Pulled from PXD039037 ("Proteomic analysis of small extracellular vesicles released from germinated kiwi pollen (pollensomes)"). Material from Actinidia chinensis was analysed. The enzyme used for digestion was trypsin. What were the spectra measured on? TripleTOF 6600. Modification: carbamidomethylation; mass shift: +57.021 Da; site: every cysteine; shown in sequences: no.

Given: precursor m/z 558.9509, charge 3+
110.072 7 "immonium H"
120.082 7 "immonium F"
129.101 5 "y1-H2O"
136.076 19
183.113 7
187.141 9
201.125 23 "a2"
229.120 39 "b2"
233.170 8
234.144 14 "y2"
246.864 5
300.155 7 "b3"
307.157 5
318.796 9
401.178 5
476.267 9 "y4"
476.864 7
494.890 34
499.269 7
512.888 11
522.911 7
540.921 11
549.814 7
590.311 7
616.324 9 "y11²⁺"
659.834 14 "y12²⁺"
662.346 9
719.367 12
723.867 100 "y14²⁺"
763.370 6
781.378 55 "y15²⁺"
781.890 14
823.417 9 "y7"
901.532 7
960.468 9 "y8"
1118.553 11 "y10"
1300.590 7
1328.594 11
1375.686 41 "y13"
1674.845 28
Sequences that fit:
1. LDAGSLASHAFELESK (0.99)
Monoisotopic mass: 1673.8261 Da; Precursor error: +2.9 ppm; Matched intensity: 59%; Bond coverage: 10 of 15; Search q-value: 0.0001